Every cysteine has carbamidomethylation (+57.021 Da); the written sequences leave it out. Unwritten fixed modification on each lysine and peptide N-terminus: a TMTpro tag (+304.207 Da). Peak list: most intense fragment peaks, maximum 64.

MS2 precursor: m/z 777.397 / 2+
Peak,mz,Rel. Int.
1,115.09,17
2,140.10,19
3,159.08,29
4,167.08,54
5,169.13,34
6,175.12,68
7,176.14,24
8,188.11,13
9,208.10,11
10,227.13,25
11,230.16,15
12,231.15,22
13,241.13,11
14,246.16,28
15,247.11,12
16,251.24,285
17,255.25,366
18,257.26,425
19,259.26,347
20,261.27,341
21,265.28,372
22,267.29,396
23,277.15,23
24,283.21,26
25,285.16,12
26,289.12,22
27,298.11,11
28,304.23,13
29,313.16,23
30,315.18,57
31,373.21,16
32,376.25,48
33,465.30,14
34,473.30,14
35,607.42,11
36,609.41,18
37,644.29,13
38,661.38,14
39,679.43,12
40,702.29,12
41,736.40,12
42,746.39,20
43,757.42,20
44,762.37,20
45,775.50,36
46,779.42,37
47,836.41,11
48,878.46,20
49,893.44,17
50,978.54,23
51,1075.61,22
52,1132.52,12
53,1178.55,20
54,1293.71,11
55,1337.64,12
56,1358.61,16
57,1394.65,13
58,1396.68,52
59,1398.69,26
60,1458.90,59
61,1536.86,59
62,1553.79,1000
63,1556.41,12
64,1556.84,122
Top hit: APSTMTGSGVDAR
Certainty: 90%
Runners-up: none close
Explained intensity: 25%
Protein match: Autophagy-related protein 9 (Atg9a, A0A8C2MQ54)
Position in protein: 670-682
What each peak is: y1+ = 175.12; y2+ = 246.16; y8+ = 762.37; y12+ = 1178.55; b1+ = 376.25; b2+ = 473.30; b4+ = 661.38; y7-NH3+ = 644.29; prec+ = 1553.79

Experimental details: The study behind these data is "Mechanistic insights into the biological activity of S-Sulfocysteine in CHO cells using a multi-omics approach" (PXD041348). The material is from Cricetulus griseus. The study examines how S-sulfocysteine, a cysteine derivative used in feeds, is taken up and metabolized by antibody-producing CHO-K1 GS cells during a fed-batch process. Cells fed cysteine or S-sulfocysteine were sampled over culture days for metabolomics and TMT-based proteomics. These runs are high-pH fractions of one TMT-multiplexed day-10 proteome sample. Experimental condition: run type: fraction series; strain: CHO-K1 GS; material: cells; extract: tryptic peptides, high pH reversed-phase fraction; fraction: fraction 2. The proteins had been digested by trypsin. The mass spectrometer was timsTOF Pro.